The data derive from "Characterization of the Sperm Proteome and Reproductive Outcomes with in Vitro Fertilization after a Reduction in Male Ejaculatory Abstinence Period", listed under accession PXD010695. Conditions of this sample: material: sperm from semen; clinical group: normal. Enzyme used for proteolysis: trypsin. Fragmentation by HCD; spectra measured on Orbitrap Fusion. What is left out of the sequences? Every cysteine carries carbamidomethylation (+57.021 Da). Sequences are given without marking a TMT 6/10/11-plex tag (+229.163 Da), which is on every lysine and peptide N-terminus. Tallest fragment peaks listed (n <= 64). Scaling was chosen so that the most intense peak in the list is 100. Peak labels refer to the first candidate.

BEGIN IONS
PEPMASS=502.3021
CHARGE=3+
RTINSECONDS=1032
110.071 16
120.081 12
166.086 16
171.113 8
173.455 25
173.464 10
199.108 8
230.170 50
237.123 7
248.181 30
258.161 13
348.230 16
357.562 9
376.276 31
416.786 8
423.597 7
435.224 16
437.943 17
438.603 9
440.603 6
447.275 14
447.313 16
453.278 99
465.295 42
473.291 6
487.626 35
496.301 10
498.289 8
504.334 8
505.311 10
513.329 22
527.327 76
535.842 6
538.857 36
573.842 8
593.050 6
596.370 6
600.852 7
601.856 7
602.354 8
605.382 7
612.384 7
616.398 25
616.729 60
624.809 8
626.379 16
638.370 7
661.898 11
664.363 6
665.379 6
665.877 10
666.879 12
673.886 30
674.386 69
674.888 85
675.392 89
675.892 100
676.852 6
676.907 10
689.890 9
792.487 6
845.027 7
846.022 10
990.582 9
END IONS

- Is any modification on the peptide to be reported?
  Nope.

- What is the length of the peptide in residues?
  Number of residues: 9.

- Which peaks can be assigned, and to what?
  y1 +F 166.09, y2 +A 237.12, y4 +PT 435.22, y5 +K 792.49, y7 +PT 990.58, y8^2+ +R 573.84, b2^2+ +ER 258.16, b5^2+ +PTK 535.84, b2-NH3 498.29, b5-NH3^2+ 527.33, b7-NH3^2+ 626.38, b8-NH3^2+ 661.90, precursor-H2O^3+ 496.30, Imm-F 120.08, tag ion 230.17

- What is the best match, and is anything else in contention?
  ERPTKPTAF
Match confidence: 0.99

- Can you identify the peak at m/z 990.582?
  Assignment for m/z 990.582: y7, i.e. the last 7 residues (PTKPTAF), charge 1+.

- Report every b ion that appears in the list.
  b2 and b5.

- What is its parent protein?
  Parkin coregulated gene protein (PACRG, Q96M98), residues 64 to 72.